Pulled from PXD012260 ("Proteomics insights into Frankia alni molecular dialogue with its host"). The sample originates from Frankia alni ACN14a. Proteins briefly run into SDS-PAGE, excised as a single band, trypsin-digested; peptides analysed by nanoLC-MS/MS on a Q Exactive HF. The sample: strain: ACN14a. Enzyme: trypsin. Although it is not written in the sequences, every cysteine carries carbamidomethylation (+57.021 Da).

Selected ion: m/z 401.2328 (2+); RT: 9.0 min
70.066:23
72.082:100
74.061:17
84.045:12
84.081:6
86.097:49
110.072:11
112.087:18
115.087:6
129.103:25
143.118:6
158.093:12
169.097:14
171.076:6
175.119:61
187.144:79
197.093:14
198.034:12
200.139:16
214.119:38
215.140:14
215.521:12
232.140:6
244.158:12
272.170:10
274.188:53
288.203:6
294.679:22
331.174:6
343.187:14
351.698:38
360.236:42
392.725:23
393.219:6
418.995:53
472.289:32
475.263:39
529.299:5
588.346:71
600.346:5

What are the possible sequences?
VNLDKGR, 99%

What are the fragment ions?
m/z 72.082: immonium V
m/z 84.081: immonium K-NH3
m/z 86.097: immonium L/I
m/z 112.087: immonium R-NH3
m/z 158.093: y1-NH3
m/z 175.119: y1
m/z 197.093: b2-NH3
m/z 214.119: b2
m/z 232.140: y2
m/z 294.679: y5++
m/z 343.187: y6-NH3++
m/z 351.698: y6++
m/z 360.236: y3
m/z 392.725: prec-NH3++
m/z 475.263: y4
m/z 588.346: y5

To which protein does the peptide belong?
Transport associated protein (FRAAL6074, Q0RCX6), residues 306 to 312.

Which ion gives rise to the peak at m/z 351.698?
m/z 351.698 = y6++; the last 6 residues (NLDKGR), charge 2+.

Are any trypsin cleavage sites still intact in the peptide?
1: after K5.